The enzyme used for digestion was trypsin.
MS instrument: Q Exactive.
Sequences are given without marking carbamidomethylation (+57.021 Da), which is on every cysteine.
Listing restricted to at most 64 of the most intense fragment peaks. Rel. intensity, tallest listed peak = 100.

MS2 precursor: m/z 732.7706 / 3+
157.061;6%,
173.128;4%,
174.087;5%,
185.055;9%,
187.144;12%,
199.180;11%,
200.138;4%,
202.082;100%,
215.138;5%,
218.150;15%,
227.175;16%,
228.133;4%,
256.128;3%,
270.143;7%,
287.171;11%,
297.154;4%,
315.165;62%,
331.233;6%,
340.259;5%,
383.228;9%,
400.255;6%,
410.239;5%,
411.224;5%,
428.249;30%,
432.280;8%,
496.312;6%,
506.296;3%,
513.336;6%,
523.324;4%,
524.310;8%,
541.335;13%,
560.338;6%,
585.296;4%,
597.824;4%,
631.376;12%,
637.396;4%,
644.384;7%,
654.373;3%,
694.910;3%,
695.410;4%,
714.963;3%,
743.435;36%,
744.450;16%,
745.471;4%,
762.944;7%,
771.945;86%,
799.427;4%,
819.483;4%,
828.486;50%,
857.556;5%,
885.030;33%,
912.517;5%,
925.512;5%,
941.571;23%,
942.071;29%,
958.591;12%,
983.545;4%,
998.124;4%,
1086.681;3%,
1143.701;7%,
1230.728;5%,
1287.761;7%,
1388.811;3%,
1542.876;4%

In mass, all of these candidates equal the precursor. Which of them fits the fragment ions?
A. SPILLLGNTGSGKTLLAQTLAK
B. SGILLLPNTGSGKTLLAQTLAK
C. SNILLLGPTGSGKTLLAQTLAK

C

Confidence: very high
Fragment annotation: [(202.082, "b2"), (771.945, "y16++"), (315.165, "b3"), (828.486, "y17++"), (743.435, "y15++"), (885.030, "y18++"), (428.249, "b4"), (942.071, "y19++ iso1"), (941.571, "y19++"), (227.175, "int IL"), (218.150, "y2"), (541.335, "b5"), (958.591, "y9"), (187.144, "int TL-CO"), (631.376, "y6"), (287.171, "a3"), (199.180, "int IL-CO"), (185.055, "b2-NH3"), (432.280, "y4"), (524.310, "b5-NH3"), (762.944, "y16-H2O++"), (1143.701, "y11"), (644.384, "y13++"), (1287.761, "y13"), (400.255, "a4"), (331.233, "y3"), (560.338, "y5"), (513.336, "a5"), (340.259, "int ILL"), (410.239, "b4-H2O"), (411.224, "b4-NH3"), (215.138, "int TL"), (174.087, "a2"), (1230.728, "y12"), (1542.876, "y16"), (200.138, "y2-H2O"), (819.483, "y17-H2O++"), (523.324, "b5-H2O"), (297.154, "b3-H2O"), (228.133, "int NI"), (637.396, "b6-NH3"), (695.410, "y14++ iso1"), (256.128, "int GPT"), (1388.811, "y14"), (1086.681, "y10"), (694.910, "y14++")]